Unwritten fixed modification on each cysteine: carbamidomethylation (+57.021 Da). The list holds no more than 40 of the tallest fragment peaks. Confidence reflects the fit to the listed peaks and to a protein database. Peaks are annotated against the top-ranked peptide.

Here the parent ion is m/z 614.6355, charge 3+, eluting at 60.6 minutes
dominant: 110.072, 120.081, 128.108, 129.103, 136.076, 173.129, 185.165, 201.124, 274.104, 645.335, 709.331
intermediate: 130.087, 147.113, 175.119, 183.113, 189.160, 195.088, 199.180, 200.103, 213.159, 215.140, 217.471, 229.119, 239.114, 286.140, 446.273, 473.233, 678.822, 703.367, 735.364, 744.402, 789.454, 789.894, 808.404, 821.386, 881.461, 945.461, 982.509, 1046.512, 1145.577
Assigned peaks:
ion	m/z
y1 +R	175.12
y6	709.33
y7 +V	808.40
y8 +H	945.46
y8^2	473.23
y9 +T	1046.51
y11^2 +FY	678.82
y12^2 +L	735.36
y14^2 +GD	821.39
b2 +VT	201.12
y6-CH4SO	645.34
y7-CH4SO	744.40
y8-CH4SO	881.46
y9-CH4SO	982.51
y10-CH4SO	1145.58
y12-CH4SO^2	703.37
b2-H2O	183.11
a2	173.13
DL internal	229.12
TH internal	239.11
TGD internal	274.10
GDL internal	286.14
imm. H	110.07
imm. F	120.08
imm. Y	136.08
Best candidate: VTGDLFYTHVTTM(+15.99)GQR, probability 0.99
Elemental formula: C80H124N22O26S; Calculated monoisotopic mass: 1840.8778 Da; Precursor mass error: +3.7 ppm; Explained intensity: 69%; Backbone bonds with an ion: 8 of 15; Protein match: Large neutral amino acids transporter small subunit 3 (SLC43A1, O75387); Organism: Homo sapiens; Measured neutral mass: 1840.885 Da

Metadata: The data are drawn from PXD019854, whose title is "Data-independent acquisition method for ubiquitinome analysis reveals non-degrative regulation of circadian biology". Organism of origin: Homo sapiens. Sample conditions: strain: U2OS; material: cells; treatment: MG132 (proteasome inhibitor); dose: 10 µM; time: 4 h; medium: DMEM with 10% fetal bovine serum; extract: diGly (K-ε-GG) antibody enrichment; fraction: pool P1. Peptides were produced with trypsin as the protease. The fragmentation method was HCD, and the measurements were made on Q Exactive.